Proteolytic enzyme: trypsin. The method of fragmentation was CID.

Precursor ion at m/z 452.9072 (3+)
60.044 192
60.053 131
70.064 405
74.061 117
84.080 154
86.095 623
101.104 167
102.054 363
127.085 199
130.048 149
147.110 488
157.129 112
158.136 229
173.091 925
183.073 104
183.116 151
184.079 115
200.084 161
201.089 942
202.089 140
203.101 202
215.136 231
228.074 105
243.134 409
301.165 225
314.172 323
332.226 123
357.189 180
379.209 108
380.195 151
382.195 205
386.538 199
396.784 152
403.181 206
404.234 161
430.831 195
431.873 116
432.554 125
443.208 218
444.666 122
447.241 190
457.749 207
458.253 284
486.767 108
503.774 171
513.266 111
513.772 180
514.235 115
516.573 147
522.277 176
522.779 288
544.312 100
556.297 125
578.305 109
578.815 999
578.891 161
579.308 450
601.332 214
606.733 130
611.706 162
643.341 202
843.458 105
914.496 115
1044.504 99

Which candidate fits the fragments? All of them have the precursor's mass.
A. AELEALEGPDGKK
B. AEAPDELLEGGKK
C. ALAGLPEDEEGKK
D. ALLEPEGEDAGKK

A
Per candidate, the matched b and y ions number 15 for A, 6 for B, 5 for C and 4 for D.

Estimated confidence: very strong
Assigned peaks: 147.110 y1 | 74.061 y1++ | 332.226 y3 | 544.312 y5 | 601.332 y6 | 301.165 y6++ | 843.458 y8 | 914.496 y9 | 457.749 y9++ | 522.277 y10++ | 578.815 y11++ | 643.341 y12++ | 201.089 b2 | 314.172 b3 | 443.208 b4 | 513.266 y10-H2O++ | 183.073 b2-H2O | 173.091 a2 | 243.134 internal EL | 70.064 P immonium | 84.080 K-NH3 immonium | 86.095 L/I immonium | 102.054 E immonium